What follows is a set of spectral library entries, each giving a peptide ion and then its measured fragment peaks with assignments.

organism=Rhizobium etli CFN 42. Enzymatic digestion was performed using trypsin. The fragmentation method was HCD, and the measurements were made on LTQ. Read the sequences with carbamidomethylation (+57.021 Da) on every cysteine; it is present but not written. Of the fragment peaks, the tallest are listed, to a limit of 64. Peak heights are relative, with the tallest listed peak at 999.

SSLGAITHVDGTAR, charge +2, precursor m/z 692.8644
129.111;422
155.119;104
175.120;257 "y_1"
178.267;154
180.103;566
203.122;137
231.155;70
242.152;97 "internal LGA"
248.181;94
261.128;208
270.146;134 "b_3-18"
304.163;331
332.165;75
333.190;236
345.179;104 "b_4"
378.195;101 "y_7^2"
380.193;72
388.221;98 "a_5"
398.205;195 "b_5-18"
404.228;367 "y_4"
404.279;293
416.216;226 "b_5"
428.720;108 "y_8^2"
461.302;76
485.261;120 "y_9^2"
490.228;146
519.255;242 "y_5"
529.761;69
549.291;289 "y_11^2"
560.371;92
578.322;102
605.833;230 "y_12^2"
611.281;78
618.323;265 "y_6"
628.351;98
653.292;254
660.833;90
683.862;91 "prec-18^2"
684.381;77
712.328;170
752.422;93
755.383;448 "y_7"
783.366;503
826.417;409
839.456;137
856.431;999 "y_8"
866.478;70 "b_9"
882.434;190
909.495;70
925.487;147
969.516;461 "y_9"
981.505;134 "b_10"
982.507;675
996.476;131
1038.518;101 "b_11"
1040.555;161 "y_10"
1053.501;292
1058.514;265
1097.575;480 "y_11"
1124.538;834
1151.545;120
1153.546;270
1155.633;178
1212.654;339
ID confidence: 0.99